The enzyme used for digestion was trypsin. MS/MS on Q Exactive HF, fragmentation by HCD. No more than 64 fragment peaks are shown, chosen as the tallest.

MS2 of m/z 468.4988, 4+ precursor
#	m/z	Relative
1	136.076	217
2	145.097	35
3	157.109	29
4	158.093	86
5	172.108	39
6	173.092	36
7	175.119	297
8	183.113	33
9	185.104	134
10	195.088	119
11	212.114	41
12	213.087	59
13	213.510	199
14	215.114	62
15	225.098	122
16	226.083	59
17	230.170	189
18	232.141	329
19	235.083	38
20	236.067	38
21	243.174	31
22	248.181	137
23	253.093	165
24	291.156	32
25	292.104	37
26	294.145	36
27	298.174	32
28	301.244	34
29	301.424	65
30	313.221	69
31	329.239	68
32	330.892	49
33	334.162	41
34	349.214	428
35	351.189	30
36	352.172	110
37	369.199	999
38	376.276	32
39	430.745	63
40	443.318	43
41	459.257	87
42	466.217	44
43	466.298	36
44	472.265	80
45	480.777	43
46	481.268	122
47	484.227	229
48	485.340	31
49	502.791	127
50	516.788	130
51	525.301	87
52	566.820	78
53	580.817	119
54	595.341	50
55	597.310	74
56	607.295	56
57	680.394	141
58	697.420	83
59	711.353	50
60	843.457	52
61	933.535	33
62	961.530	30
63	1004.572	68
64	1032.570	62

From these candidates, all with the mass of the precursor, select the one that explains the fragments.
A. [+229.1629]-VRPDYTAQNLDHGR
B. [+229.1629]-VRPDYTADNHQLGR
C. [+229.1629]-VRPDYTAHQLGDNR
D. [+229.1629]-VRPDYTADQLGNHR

A. b and y ion matches: 18 for A, 12 for B, 11 for C and 11 for D.

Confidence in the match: firm
What each peak is: Imm-Y (136.076) | internal TA-CO (145.097) | y1-H2O (157.109) | y1-NH3 (158.093) | internal TA (173.092) | y1 (175.119) | y3++ (185.104) | internal HG (195.088) | internal PD (213.087) | y2-NH3 (215.114) | internal DH-CO (225.098) | whole tag (230.170) | y2 (232.141) | b2++ (243.174) | internal DH (253.093) | a1 (301.244) | b1 (329.239) | b4++ (349.214) | y3-H2O (351.189) | y3-NH3 (352.172) | y3 (369.199) | b5++ (430.745) | y4-H2O (466.217) | b6-H2O++ (472.265) | b6++ (481.268) | y4 (484.227) | b2 (485.340) | b7++ (516.788) | b8++ (580.817) | y5 (597.310) | b4-NH3 (680.394) | b4 (697.420) | y6 (711.353) | b5-NH3 (843.457) | a6 (933.535) | b6 (961.530) | a7 (1004.572) | b7 (1032.570)